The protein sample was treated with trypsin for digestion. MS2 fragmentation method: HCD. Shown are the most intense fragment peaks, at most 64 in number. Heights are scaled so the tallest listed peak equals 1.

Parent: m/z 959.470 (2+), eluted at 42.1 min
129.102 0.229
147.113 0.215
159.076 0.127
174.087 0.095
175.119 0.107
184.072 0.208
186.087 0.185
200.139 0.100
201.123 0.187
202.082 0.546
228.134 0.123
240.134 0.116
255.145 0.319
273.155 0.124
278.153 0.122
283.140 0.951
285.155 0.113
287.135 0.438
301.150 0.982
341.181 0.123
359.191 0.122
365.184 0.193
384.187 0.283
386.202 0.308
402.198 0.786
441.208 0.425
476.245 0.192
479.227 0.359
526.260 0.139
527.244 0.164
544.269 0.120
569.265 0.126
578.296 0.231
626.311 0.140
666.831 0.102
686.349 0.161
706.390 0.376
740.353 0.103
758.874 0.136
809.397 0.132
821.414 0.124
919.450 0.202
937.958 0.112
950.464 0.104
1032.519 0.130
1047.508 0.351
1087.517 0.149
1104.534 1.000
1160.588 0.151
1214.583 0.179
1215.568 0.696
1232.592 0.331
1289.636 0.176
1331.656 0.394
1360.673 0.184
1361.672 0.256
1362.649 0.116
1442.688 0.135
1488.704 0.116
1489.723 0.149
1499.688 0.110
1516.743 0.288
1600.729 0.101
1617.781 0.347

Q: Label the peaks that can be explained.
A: y1-H2O at 129.102 | y1 at 147.113 | int. TG at 159.076 | a2 at 174.087 | b2-H2O at 184.072 | int. GQ at 186.087 | int. QV-CO at 200.139 | int. TV at 201.123 | b2 at 202.082 | int. QV at 228.134 | a3 at 273.155 | y2 at 278.153 | b3-H2O at 283.140 | int. GQV at 285.155 | int. TGQ at 287.135 | b3 at 301.150 | int. TVTG at 359.191 | y3 at 365.184 | b4-H2O at 384.187 | int. VTGQ at 386.202 | b4 at 402.198 | b5-H2O at 441.208 | y4 at 479.227 | b6-H2O at 569.265 | y5 at 578.296 | b7 at 686.349 | y6 at 706.390 | y14^2 at 758.874 | y15^2 at 809.397 | y7 at 821.414 | y8 at 950.464 | y9 at 1047.508 | y10-NH3 at 1087.517 | y10 at 1104.534 | y11-H2O at 1214.583 | y11-NH3 at 1215.568 | y11 at 1232.592 | y12 at 1331.656 | y13-NH3 at 1442.688 | y14 at 1516.743 | y15 at 1617.781

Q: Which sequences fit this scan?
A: [Carbamyl]-GTVTGQVQGPEDKVNSMK (prob. 0.99)